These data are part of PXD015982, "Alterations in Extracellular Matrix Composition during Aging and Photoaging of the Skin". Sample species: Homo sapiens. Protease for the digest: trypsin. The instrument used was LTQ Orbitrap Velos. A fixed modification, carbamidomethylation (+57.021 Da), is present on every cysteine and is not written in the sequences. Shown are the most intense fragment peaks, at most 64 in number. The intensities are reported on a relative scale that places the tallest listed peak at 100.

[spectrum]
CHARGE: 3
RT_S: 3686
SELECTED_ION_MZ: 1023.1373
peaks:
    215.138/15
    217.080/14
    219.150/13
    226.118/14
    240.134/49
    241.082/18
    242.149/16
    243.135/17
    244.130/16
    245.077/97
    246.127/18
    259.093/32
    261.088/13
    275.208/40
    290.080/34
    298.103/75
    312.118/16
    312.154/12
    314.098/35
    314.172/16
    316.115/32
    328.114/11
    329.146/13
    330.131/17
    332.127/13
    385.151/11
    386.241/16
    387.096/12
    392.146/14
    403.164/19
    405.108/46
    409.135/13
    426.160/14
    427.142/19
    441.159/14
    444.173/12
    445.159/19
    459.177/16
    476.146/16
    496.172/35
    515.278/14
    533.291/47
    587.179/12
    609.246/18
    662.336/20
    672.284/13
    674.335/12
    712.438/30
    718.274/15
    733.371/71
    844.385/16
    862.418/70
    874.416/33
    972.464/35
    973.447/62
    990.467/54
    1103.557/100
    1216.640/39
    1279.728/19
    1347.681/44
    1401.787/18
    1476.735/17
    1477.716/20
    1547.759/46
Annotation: y2 (275.208); y4 (533.291); y5 (662.336); y6 (733.371); y7 (862.418); y8 (990.467); y9 (1103.557); y10 (1216.640); y11 (1347.681); y11(2+) (674.335); y12 (1476.735); y13 (1547.759); b3 (316.115); b4 (445.159); b6 (718.274); y3-18 (386.241); y4-18 (515.278); y8-18 (972.464); y8-17 (973.447); b3-18 (298.103); b4-18 (427.142); b5-18 (587.179); internal TL (215.138); internal ES (217.080); internal EE-18 (241.082); internal LQ (242.149); internal IE (243.135); internal DK (244.130); internal DE (245.077); internal EE (259.093); internal EM (261.088); internal EC (290.080); internal EAE-18 (312.118); internal LAE (314.172); internal QEA (329.146); internal EAE (330.131); internal AEM (332.127); internal ECI-18 (385.151); internal DEC-18 (387.096); internal ECI (403.164); internal DEC (405.108); internal ADEC (476.146)
Best candidate: EADECIESEDKTLAEMLLQEAEEEKK
Confidence: high, 99%
Alternative assignments: none
Molecular formula: C126H207N31O53S2; Theoretical neutral mass: 3066.3897 Da; Precursor error: +0.1 ppm; Matched intensity: 75%; Bond coverage: 14 of 25; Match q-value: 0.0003